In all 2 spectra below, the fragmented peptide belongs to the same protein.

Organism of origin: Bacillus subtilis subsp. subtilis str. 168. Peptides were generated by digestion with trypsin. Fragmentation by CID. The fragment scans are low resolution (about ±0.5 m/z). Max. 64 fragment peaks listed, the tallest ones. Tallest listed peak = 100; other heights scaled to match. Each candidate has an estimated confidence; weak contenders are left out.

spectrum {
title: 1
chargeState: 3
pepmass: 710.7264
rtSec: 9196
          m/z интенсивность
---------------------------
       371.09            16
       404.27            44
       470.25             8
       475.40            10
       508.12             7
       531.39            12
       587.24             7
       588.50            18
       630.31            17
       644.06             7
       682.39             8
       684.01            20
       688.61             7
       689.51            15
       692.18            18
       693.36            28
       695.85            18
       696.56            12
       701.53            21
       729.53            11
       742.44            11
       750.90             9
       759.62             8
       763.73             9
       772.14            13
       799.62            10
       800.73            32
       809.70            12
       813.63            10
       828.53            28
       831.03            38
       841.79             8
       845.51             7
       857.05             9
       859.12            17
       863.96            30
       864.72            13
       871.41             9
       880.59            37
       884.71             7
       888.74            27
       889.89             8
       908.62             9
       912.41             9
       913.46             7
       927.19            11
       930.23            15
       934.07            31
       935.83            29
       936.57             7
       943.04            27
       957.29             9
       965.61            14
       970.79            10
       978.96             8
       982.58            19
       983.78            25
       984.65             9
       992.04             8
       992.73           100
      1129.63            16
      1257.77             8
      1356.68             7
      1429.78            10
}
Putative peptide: AEAVVC[Carbamidomethyl]APALFLEK[Carbamyl]LASAVK (probable, 90%)
Identified fragments:
b19^2 992.73
y4 404.27
y15^2 831.03
y16^2 880.59
b18-H2O^2 934.07
b16^2 863.96
b15^2 828.53
b18^2 943.04
y8 888.74
b19-H2O^2 or y9-H2O 983.78
b7 701.53
b10 982.58
y6 588.50
b6 630.31
b4 371.09
b11 1129.63
y17^2 930.23
y18^2 965.61
b14^2 772.14
y13 1429.78
y5 475.40
y14^2 750.90
y8+i 889.89
y7 759.62
b5 470.25
y18^3 644.06

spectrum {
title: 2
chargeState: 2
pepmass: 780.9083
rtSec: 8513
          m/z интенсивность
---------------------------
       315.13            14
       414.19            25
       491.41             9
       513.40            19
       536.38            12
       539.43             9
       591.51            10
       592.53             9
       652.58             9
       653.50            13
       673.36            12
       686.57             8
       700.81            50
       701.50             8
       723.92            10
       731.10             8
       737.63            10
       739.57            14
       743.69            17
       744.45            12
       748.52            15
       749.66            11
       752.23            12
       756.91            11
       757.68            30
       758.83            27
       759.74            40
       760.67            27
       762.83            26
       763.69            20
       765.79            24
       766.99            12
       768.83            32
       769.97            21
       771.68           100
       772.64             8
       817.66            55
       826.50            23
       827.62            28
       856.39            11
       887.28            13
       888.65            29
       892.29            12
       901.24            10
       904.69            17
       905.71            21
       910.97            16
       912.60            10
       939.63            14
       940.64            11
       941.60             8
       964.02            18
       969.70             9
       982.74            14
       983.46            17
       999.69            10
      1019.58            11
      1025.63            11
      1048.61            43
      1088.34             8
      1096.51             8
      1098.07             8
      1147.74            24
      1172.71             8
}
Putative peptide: [Carbamyl]-AEAVVC[Carbamidomethyl]APALFLEK (probable, 85%)
Identified fragments:
prec-H2O^2 771.68
y7 817.66
y9 1048.61
y8 888.65
b4 414.19
y10 1147.74
b5 513.40
b3 315.13
b6 673.36
y4 536.38
b10 1025.63
b9 912.60
b11 1172.71

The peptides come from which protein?
Triosephosphate isomerase (tpiA, P27876).

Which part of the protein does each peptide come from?
AEAVVCAPALFLEK (36-49), AEAVVCAPALFLEKLASAVK (36-55).

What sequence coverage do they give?
Coverage by residue: 20 of 253 (8%).